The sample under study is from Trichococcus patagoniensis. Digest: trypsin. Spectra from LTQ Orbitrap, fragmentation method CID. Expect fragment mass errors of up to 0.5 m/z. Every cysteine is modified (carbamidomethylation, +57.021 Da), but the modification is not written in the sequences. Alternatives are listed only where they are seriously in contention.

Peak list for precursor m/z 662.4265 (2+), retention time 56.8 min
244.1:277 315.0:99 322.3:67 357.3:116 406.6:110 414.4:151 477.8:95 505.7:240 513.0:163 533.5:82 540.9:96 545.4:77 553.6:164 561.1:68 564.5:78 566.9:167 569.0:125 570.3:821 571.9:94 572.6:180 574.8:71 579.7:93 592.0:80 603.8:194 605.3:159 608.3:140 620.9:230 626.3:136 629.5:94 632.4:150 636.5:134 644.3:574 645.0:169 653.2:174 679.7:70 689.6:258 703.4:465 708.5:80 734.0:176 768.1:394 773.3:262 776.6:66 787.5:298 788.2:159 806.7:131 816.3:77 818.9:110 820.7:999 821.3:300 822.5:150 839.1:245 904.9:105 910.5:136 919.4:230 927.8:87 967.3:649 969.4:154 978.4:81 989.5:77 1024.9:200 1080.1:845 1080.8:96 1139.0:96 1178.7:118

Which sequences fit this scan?
ALPLIIFAAGLPK
Chance of being right: 0.99

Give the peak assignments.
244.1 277 y2
315.0 99 ?
322.3 67 ?
357.3 116 ?
406.6 110 ?
414.4 151 ?
477.8 95 ?
505.7 240 ?
513.0 163 ?
533.5 82 ?
540.9 96 ?
545.4 77 ?
553.6 164 ?
561.1 68 ?
564.5 78 ?
566.9 167 ?
569.0 125 ?
570.3 821 y11^2
571.9 94 ?
572.6 180 ?
574.8 71 ?
579.7 93 ?
592.0 80 ?
603.8 194 ?
605.3 159 ?
608.3 140 ?
620.9 230 ?
626.3 136 ?
629.5 94 ?
632.4 150 ?
636.5 134 ?
644.3 574 ?
645.0 169 ?
653.2 174 prec-H2O^2
679.7 70 ?
689.6 258 ?
703.4 465 y7
708.5 80 ?
734.0 176 ?
768.1 394 b7
773.3 262 ?
776.6 66 ?
787.5 298 ?
788.2 159 ?
806.7 131 ?
816.3 77 y8
818.9 110 ?
820.7 999 ?
821.3 300 b8-H2O
822.5 150 b8-H2O M+1
839.1 245 b8
904.9 105 ?
910.5 136 b9
919.4 230 ?
927.8 87 ?
967.3 649 b10
969.4 154 ?
978.4 81 ?
989.5 77 ?
1024.9 200 ?
1080.1 845 ?
1080.8 96 ?
1139.0 96 ?
1178.7 118 ?

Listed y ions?
y2, y7, y8 and y11.

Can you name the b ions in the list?
b7, b8, b9 and b10.

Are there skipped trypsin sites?
The peptide contains none.